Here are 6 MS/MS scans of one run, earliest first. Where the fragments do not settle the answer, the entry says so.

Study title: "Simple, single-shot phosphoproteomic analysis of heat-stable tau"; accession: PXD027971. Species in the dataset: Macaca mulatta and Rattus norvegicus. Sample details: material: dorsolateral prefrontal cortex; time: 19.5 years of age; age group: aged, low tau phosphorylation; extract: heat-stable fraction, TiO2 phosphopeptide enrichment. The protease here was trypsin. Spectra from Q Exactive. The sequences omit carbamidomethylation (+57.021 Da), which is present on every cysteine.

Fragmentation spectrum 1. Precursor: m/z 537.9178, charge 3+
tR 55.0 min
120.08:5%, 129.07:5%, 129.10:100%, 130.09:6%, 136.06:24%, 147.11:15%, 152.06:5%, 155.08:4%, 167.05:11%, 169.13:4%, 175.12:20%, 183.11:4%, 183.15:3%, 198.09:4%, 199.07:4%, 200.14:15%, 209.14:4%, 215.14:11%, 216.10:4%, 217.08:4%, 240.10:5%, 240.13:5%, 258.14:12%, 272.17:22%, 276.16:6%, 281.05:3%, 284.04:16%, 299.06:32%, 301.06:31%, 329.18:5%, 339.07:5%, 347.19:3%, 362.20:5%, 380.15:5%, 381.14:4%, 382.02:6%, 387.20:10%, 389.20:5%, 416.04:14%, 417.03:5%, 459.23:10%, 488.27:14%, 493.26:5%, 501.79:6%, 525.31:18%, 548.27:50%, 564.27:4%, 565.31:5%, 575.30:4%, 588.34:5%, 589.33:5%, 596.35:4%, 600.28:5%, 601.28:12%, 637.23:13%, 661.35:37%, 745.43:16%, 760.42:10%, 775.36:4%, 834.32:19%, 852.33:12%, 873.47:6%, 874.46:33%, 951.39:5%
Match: SRS(ph)PESQVIGENTK
Confidence: 0.70
Other contenders: S(ph)RSPESQVIGENTK - 0.15
Positional isomers that this scan does not fully resolve.
Interpreted peaks under the best match:
120.08:5% ?, 129.07:5% ?, 129.10:100% y1-H2O, 130.09:6% y1-NH3, 136.06:24% ?, 147.11:15% y1, 152.06:5% ?, 155.08:4% ?, 167.05:11% ?, 169.13:4% ?, 175.12:20% ?, 183.11:4% ?, 183.15:3% ?, 198.09:4% ?, 199.07:4% ?, 200.14:15% ?, 209.14:4% ?, 215.14:11% ?, 216.10:4% ?, 217.08:4% ?, 240.10:5% ?, 240.13:5% ?, 258.14:12% ?, 272.17:22% ?, 276.16:6% ?, 281.05:3% ?, 284.04:16% ?, 299.06:32% ?, 301.06:31% ?, 329.18:5% ?, 339.07:5% ?, 347.19:3% ?, 362.20:5% y3, 380.15:5% ?, 381.14:4% ?, 382.02:6% ?, 387.20:10% ?, 389.20:5% ?, 416.04:14% ?, 417.03:5% ?, 459.23:10% ?, 488.27:14% ?, 493.26:5% ?, 501.79:6% ?, 525.31:18% ?, 548.27:50% y5, 564.27:4% ?, 565.31:5% ?, 575.30:4% ?, 588.34:5% ?, 589.33:5% ?, 596.35:4% ?, 600.28:5% ?, 601.28:12% ?, 637.23:13% b5, 661.35:37% y6, 745.43:16% ?, 760.42:10% y7, 775.36:4% ?, 834.32:19% b7-H2O, 852.33:12% b7, 873.47:6% ?, 874.46:33% ?, 951.39:5% b8

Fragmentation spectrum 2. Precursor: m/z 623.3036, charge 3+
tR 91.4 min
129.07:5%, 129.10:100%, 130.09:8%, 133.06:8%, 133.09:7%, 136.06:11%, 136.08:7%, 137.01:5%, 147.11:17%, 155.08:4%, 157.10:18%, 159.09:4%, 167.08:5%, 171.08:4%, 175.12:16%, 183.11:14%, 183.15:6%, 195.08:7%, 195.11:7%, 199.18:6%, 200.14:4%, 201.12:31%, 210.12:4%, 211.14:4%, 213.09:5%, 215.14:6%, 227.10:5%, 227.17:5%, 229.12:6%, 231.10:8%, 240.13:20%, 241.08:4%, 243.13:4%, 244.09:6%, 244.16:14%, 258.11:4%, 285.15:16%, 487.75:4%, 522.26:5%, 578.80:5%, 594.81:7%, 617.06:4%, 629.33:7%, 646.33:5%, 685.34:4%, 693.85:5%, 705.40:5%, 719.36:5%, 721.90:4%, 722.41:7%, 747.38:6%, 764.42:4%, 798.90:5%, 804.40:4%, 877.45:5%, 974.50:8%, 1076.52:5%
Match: GVQVETIS(ph)PGDGRTFPK
Confidence: 0.99
Molecular formula: C78H127N22O29P
Interpreted peaks:
129.07:5% ?, 129.10:100% a2, 130.09:8% y1-NH3, 133.06:8% ?, 133.09:7% ?, 136.06:11% ?, 136.08:7% ?, 137.01:5% ?, 147.11:17% y1, 155.08:4% int. PG, 157.10:18% b2, 159.09:4% ?, 167.08:5% ?, 171.08:4% ?, 175.12:16% ?, 183.11:14% ?, 183.15:6% ?, 195.08:7% ?, 195.11:7% ?, 199.18:6% ?, 200.14:4% ?, 201.12:31% int. VE-CO, 210.12:4% ?, 211.14:4% ?, 213.09:5% int. ET-H2O, 215.14:6% int. TI, 227.10:5% ?, 227.17:5% ?, 229.12:6% int. VE, 231.10:8% int. ET, 240.13:20% ?, 241.08:4% ?, 243.13:4% ?, 244.09:6% ?, 244.16:14% y2, 258.11:4% ?, 285.15:16% b3, 487.75:4% y9²⁺, 522.26:5% y10-H3PO4²⁺, 578.80:5% y11-H3PO4²⁺, 594.81:7% ?, 617.06:4% ?, 629.33:7% y12-H3PO4²⁺, 646.33:5% ?, 685.34:4% ?, 693.85:5% y13-H3PO4²⁺, 705.40:5% y6, 719.36:5% ?, 721.90:4% ?, 722.41:7% ?, 747.38:6% ?, 764.42:4% ?, 798.90:5% ?, 804.40:4% ?, 877.45:5% y8, 974.50:8% y9, 1076.52:5% ?

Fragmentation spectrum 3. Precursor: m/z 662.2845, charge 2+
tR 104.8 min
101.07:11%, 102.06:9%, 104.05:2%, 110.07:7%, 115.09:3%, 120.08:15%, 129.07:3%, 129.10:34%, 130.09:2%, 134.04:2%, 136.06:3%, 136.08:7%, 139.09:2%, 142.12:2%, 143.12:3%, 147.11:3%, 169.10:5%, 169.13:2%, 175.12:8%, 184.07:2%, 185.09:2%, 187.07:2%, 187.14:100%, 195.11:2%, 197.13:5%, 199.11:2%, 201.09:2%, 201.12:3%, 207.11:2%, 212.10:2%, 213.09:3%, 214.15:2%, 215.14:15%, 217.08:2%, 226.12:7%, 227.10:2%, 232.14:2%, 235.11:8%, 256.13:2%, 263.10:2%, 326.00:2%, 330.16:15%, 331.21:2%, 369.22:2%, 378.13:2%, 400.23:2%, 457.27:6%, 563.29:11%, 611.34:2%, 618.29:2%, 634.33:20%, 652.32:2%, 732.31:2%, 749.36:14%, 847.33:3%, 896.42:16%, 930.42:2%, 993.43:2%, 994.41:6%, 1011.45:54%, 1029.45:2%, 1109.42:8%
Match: TIDFDAYS(ph)VGR
Confidence: 0.99
Molecular formula: C55H83N14O22P
Interpreted peaks:
101.07:11% ?, 102.06:9% ?, 104.05:2% ?, 110.07:7% ?, 115.09:3% ?, 120.08:15% imm(F), 129.07:3% ?, 129.10:34% ?, 130.09:2% ?, 134.04:2% ?, 136.06:3% ?, 136.08:7% imm(Y), 139.09:2% ?, 142.12:2% ?, 143.12:3% ?, 147.11:3% ?, 169.10:5% ?, 169.13:2% ?, 175.12:8% y1, 184.07:2% ?, 185.09:2% ?, 187.07:2% int. DA, 187.14:100% a2, 195.11:2% ?, 197.13:5% b2-H2O, 199.11:2% ?, 201.09:2% ?, 201.12:3% ?, 207.11:2% int. AY-CO, 212.10:2% ?, 213.09:3% ?, 214.15:2% ?, 215.14:15% b2, 217.08:2% ?, 226.12:7% ?, 227.10:2% ?, 232.14:2% y2, 235.11:8% int. AY, 256.13:2% ?, 263.10:2% int. DF, 326.00:2% ?, 330.16:15% b3, 331.21:2% y3, 369.22:2% ?, 378.13:2% int. DFD, 400.23:2% y4-H3PO4, 457.27:6% ?, 563.29:11% y5-H3PO4, 611.34:2% ?, 618.29:2% ?, 634.33:20% y6-H3PO4, 652.32:2% ?, 732.31:2% y6, 749.36:14% y7-H3PO4, 847.33:3% y7, 896.42:16% y8-H3PO4, 930.42:2% ?, 993.43:2% ?, 994.41:6% y8, 1011.45:54% y9-H3PO4, 1029.45:2% ?, 1109.42:8% y9

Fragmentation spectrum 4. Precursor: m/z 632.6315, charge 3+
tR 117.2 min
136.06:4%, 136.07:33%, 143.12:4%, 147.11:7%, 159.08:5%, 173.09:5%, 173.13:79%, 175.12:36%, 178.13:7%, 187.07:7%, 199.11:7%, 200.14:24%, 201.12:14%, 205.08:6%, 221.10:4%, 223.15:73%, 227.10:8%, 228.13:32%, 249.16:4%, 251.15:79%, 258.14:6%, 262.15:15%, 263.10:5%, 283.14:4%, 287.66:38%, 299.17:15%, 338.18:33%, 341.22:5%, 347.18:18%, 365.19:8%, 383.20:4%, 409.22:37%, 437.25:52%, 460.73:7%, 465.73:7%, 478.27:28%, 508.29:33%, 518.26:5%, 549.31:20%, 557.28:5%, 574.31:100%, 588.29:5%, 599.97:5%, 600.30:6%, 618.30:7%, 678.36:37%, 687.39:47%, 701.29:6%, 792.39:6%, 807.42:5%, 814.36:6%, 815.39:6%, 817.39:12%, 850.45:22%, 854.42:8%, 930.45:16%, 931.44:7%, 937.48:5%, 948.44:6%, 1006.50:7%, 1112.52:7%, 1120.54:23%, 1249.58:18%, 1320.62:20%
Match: HLNLAENS(ph)SYIHVYR
Confidence: 0.95
Molecular formula: C81H123N24O27P
Interpreted peaks:
136.06:4% ?, 136.07:33% imm(Y), 143.12:4% ?, 147.11:7% ?, 159.08:5% ?, 173.09:5% ?, 173.13:79% ?, 175.12:36% y1, 178.13:7% ?, 187.07:7% ?, 199.11:7% ?, 200.14:24% int. LN-CO, 201.12:14% ?, 205.08:6% ?, 221.10:4% ?, 223.15:73% a2, 227.10:8% ?, 228.13:32% int. LN, 249.16:4% ?, 251.15:79% b2, 258.14:6% ?, 262.15:15% ?, 263.10:5% ?, 283.14:4% ?, 287.66:38% y4²⁺, 299.17:15% int. NLA, 338.18:33% y2, 341.22:5% int. LNL, 347.18:18% b3-H2O, 365.19:8% b3, 383.20:4% ?, 409.22:37% ?, 437.25:52% y3, 460.73:7% y7-NH3²⁺, 465.73:7% ?, 478.27:28% b4, 508.29:33% ?, 518.26:5% ?, 549.31:20% b5, 557.28:5% y4-NH3, 574.31:100% y4, 588.29:5% ?, 599.97:5% parent-H3PO4³⁺, 600.30:6% parent-H3PO4³⁺ isotope, 618.30:7% ?, 678.36:37% ?, 687.39:47% y5, 701.29:6% y11-NH3²⁺, 792.39:6% b7, 807.42:5% ?, 814.36:6% y13-H2O²⁺, 815.39:6% ?, 817.39:12% ?, 850.45:22% y6, 854.42:8% ?, 930.45:16% ?, 931.44:7% ?, 937.48:5% y7, 948.44:6% b9-H3PO4, 1006.50:7% y8-H3PO4, 1112.52:7% ?, 1120.54:23% y9-H3PO4, 1249.58:18% y10-H3PO4, 1320.62:20% y11-H3PO4

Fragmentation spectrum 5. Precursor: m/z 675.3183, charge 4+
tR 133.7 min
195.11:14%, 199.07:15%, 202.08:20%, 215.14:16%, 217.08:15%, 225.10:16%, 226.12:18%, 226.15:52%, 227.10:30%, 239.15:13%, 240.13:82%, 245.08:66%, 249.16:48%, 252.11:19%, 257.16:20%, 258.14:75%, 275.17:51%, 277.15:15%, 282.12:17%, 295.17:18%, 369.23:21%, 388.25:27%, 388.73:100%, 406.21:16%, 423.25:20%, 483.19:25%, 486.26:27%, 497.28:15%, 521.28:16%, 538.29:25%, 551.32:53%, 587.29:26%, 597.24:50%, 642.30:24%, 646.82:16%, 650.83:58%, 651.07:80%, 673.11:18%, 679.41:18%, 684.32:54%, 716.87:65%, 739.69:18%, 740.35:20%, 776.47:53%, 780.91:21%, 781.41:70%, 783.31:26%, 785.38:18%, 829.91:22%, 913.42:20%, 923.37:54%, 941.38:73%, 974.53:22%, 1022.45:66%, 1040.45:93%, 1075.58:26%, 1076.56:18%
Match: GGSGSHNWGTVKDELTES(ph)PKYIQK
Confidence: 0.95
Molecular formula: C114H177N32O42P
Interpreted peaks:
195.11:14% ?, 199.07:15% ?, 202.08:20% b3, 215.14:16% int. LT, 217.08:15% int. DE-CO, 225.10:16% int. SH, 226.12:18% ?, 226.15:52% int. PK, 227.10:30% ?, 239.15:13% ?, 240.13:82% ?, 245.08:66% int. DE, 249.16:48% int. YI-CO, 252.11:19% int. HN, 257.16:20% y2-H2O, 258.14:75% y2-NH3, 275.17:51% y2, 277.15:15% int. YI, 282.12:17% int. GSH, 295.17:18% ?, 369.23:21% ?, 388.25:27% y3, 388.73:100% y6²⁺, 406.21:16% ?, 423.25:20% y7-H3PO4²⁺, 483.19:25% b6, 486.26:27% int. KDEL, 497.28:15% ?, 521.28:16% ?, 538.29:25% y9-H3PO4²⁺, 551.32:53% y4, 587.29:26% y9²⁺, 597.24:50% b7, 642.30:24% b13²⁺, 646.82:16% ?, 650.83:58% parent-H3PO4⁴⁺, 651.07:80% parent-H3PO4⁴⁺ isotope, 673.11:18% ?, 679.41:18% y5, 684.32:54% ?, 716.87:65% y12-H3PO4²⁺, 739.69:18% ?, 740.35:20% ?, 776.47:53% y6, 780.91:21% y13-H3PO4²⁺, 781.41:70% ?, 783.31:26% b8, 785.38:18% ?, 829.91:22% y13²⁺, 913.42:20% ?, 923.37:54% b10-H2O, 941.38:73% b10, 974.53:22% y8-H3PO4, 1022.45:66% b11-H2O, 1040.45:93% b11, 1075.58:26% y9-H3PO4, 1076.56:18% ?

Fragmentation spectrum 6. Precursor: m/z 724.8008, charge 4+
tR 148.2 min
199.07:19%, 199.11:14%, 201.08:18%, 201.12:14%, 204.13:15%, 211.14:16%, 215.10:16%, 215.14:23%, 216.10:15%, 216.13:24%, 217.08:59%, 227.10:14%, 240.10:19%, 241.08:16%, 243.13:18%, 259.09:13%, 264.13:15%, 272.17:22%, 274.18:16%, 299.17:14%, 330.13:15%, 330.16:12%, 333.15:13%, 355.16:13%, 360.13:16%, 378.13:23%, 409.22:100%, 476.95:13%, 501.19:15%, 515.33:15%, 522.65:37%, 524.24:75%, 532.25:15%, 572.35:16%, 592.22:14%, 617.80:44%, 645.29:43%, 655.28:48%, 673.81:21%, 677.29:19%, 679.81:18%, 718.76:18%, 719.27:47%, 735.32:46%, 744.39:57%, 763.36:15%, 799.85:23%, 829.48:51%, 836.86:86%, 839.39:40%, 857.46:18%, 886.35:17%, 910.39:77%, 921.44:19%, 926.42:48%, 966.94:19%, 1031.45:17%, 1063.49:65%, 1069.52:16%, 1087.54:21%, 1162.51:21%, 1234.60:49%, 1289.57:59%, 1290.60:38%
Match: SEQSSMSIEFGQES(ph)PEHSLAMDFSR
Confidence: 0.99
Molecular formula: C117H179N32O48PS2
Interpreted peaks:
199.07:19% b2-H2O, 199.11:14% int. PE-CO, 201.08:18% ?, 201.12:14% int. SI, 204.13:15% ?, 211.14:16% ?, 215.10:16% ?, 215.14:23% int. IE-CO, 216.10:15% ?, 216.13:24% ?, 217.08:59% b2, 227.10:14% int. PE, 240.10:19% ?, 241.08:16% ?, 243.13:18% int. IE, 259.09:13% ?, 264.13:15% ?, 272.17:22% ?, 274.18:16% ?, 299.17:14% ?, 330.13:15% ?, 330.16:12% int. SIE, 333.15:13% int. FGQ, 355.16:13% ?, 360.13:16% ?, 378.13:23% ?, 409.22:100% y3, 476.95:13% ?, 501.19:15% b5-H2O, 515.33:15% ?, 522.65:37% ?, 524.24:75% y4, 532.25:15% y9²⁺, 572.35:16% ?, 592.22:14% ?, 617.80:44% ?, 645.29:43% y11²⁺, 655.28:48% y5, 673.81:21% ?, 677.29:19% ?, 679.81:18% y12-H3PO4²⁺, 718.76:18% ?, 719.27:47% b7-H2O, 735.32:46% ?, 744.39:57% ?, 763.36:15% ?, 799.85:23% ?, 829.48:51% ?, 836.86:86% y15-H3PO4²⁺, 839.39:40% y7, 857.46:18% ?, 886.35:17% ?, 910.39:77% y16-H3PO4²⁺, 921.44:19% ?, 926.42:48% y8, 966.94:19% ?, 1031.45:17% y18-H3PO4²⁺, 1063.49:65% y9, 1069.52:16% ?, 1087.54:21% ?, 1162.51:21% ?, 1234.60:49% ?, 1289.57:59% y11, 1290.60:38% ?